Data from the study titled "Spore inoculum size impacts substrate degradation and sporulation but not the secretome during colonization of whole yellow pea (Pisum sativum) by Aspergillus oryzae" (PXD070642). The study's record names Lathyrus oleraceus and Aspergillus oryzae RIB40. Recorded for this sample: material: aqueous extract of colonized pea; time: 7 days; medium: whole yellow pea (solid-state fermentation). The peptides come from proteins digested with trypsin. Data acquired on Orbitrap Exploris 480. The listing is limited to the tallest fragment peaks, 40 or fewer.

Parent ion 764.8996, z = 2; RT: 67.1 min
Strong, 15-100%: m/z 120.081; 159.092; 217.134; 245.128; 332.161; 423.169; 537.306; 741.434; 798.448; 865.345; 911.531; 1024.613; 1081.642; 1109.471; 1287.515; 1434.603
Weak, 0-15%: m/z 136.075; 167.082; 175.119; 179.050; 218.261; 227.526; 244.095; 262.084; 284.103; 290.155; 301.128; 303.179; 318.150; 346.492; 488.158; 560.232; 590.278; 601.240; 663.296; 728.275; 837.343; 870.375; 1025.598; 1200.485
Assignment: WNM[+15.9949]GIIGPLVEGAR
Match confidence: 99%
Modifications: oxidation on M3
Elemental formula: C68H109N19O19S
Theoretical neutral mass: 1527.7868 Da
Share of listed intensity explained: 44%
Backbone bonds with an ion: 8 of 13
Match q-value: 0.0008
Protein: 6,7-dimethyl-8-ribityllumazine synthase (AO090003000004, Q2UMH1)
Location: 27-40
Species: Aspergillus oryzae
Order taken from the database: W1-N2, P8-E11, G12-A13
Explained peaks: y1 = 175.119 | y3 = 303.179 | y7 = 741.434 | y8 = 798.448 | y9 = 911.531 | y10 = 1024.613 | y11 = 1081.642 | b2 = 301.128 | b2-NH3 = 284.103 | b4-NH3 = 488.158 | b5-NH3 = 601.240 | int. NM[+15.9949] = 262.084 | int. M[+15.9949]GI = 318.150 | imm. W = 159.092